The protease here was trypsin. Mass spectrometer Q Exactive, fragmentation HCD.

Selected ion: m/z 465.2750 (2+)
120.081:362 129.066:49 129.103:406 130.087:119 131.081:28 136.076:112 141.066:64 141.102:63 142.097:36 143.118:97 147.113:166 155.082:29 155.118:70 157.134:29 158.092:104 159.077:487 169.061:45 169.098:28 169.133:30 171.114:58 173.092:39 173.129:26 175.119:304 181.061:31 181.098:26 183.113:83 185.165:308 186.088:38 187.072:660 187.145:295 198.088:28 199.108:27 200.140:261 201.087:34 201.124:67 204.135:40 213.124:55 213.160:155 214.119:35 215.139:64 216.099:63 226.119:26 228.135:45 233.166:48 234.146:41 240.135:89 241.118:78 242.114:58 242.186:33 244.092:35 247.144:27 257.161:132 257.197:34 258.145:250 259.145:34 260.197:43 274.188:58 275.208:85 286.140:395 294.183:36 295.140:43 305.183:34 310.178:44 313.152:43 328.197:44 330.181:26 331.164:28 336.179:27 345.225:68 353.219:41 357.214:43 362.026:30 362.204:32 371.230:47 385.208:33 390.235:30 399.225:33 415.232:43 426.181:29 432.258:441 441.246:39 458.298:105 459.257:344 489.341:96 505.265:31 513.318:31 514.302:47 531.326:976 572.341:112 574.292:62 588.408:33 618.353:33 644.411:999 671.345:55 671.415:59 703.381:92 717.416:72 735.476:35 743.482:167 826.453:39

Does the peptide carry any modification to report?
Modifications to report: none.

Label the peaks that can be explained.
{"175.119": "y1 +R", "274.188": "y2 +V", "345.225": "y3 +A", "432.258": "y4 +S", "531.326": "y5 +V", "644.411": "y6 +I", "743.482": "y7 +V", "187.072": "b2 +DA", "286.140": "b3 +V", "399.225": "b4 +I", "158.092": "y1-NH3", "257.161": "y2-NH3", "328.197": "y3-NH3", "415.232": "y4-NH3", "513.318": "y5-H2O", "514.302": "y5-NH3", "169.061": "b2-H2O", "159.077": "a2", "258.145": "a3", "371.230": "a4", "143.118": "AV-CO internal", "171.114": "AV internal", "185.165": "VI-CO internal", "213.160": "VI internal", "357.214": "VSAV internal"}

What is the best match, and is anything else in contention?
- DAVIVSAVR	99%

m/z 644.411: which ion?
Peak m/z 644.411 -> y6: the last 6 residues (IVSAVR), charge 1+.

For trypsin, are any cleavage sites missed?
It has none.